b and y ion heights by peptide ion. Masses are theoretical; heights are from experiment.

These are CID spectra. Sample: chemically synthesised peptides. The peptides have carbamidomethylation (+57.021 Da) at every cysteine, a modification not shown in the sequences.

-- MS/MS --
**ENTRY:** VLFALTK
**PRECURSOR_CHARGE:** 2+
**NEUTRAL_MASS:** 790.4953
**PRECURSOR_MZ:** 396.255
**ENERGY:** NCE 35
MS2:
• 147.113 [1] "y1"
• 213.160 [31] "b2"
• 248.160 [1] "y2"
• 290.179 [1] "y5^2"
• 346.721 [1] "y6^2"
• 360.228 [2] "b3"
• 361.245 [1] "y3"
• 431.265 [1] "b4"
• 432.282 [4] "y4"
• 544.349 [1] "b5"
• 579.350 [100] "y5"
• 645.397 [1] "b6"
• 692.434 [5] "y6"

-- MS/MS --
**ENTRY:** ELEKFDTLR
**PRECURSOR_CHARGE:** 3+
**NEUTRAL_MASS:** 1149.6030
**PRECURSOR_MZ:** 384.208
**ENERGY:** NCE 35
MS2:
• 144.605 [1] "y2^2"
• 175.119 [1] "y1"
• 195.129 [1] "y3^2"
• 243.134 [1] "b2"
• 252.642 [1] "y4^2"
• 288.203 [3] "y2"
• 326.177 [5] "y5^2"
• 372.177 [100] "b3"
• 389.251 [6] "y3"
• 390.224 [14] "y6^2"
• 432.211 [1] "b7^2"
• 454.745 [6] "y7^2"
• 488.753 [1] "b8^2"
• 500.271 [1] "b4"
• 504.278 [3] "y4"
• 511.287 [1] "y8^2"
• 647.340 [1] "b5"
• 651.346 [1] "y5"
• 762.367 [1] "b6"
• 779.441 [1] "y6"

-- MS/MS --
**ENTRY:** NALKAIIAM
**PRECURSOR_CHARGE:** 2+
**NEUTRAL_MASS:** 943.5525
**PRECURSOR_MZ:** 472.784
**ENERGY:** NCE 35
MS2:
• 150.058 [24] "y1"
• 186.087 [10] "b2"
• 214.137 [3] "b4^2"
• 221.095 [26] "y2"
• 299.171 [14] "b3"
• 306.197 [1] "b6^2"
• 334.180 [16] "y3"
• 362.739 [4] "b7^2"
• 380.243 [7] "y7^2"
• 398.258 [100] "b8^2"
• 415.762 [32] "y8^2"
• 427.266 [17] "b4"
• 447.264 [5] "y4"
• 498.303 [1] "b5"
• 518.301 [3] "y5"
• 611.388 [21] "b6"
• 646.396 [20] "y6"
• 724.472 [47] "b7"
• 759.480 [32] "y7"
• 795.509 [53] "b8"
• 830.517 [3] "y8"

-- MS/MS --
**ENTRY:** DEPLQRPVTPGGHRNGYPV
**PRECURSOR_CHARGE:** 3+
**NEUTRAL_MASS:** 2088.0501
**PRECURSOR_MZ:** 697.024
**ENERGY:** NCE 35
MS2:
• 215.139 [9] "y2"
• 245.077 [4] "b2"
• 342.130 [1] "b3"
• 353.188 [1] "y6^2"
• 370.190 [1] "b6^2"
• 378.202 [1] "y3"
• 421.717 [1] "y7^2"
• 435.224 [1] "y4"
• 450.228 [1] "y8^2"
• 455.214 [4] "b4"
• 468.251 [2] "b8^2"
• 478.738 [1] "y9^2"
• 518.775 [3] "b9^2"
• 527.265 [29] "y10^2"
• 549.267 [2] "y5"
• 567.301 [2] "b10^2"
• 577.789 [6] "y11^2"
• 583.272 [4] "b5"
• 627.323 [1] "y12^2"
• 675.849 [31] "y13^2"
• 705.368 [3] "y6"
• 739.373 [3] "b6"
• 753.900 [11] "y14^2"
• 770.903 [2] "b14^2"
• 817.929 [13] "y15^2"
• 827.924 [3] "b15^2"
• 836.426 [3] "b7"
• 842.427 [4] "y7"
• 856.435 [4] "b16^2"
• 874.471 [10] "y16^2"
• 899.448 [2] "y8"
• 922.998 [65] "y17^2"
• 935.495 [4] "b8"
• 937.966 [100] "b17^2"
• 956.470 [2] "y9"
• 986.493 [9] "b18^2"
• 987.519 [6] "y18^2"
• 1036.542 [12] "b9"
• 1053.522 [7] "y10"
• 1133.595 [1] "b10"
• 1154.570 [1] "y11"
• 1190.616 [1] "b11"
• 1247.638 [1] "b12"
• 1253.639 [1] "y12"
• 1350.691 [1] "y13"
• 1384.697 [1] "b13"
• 1540.798 [1] "b14"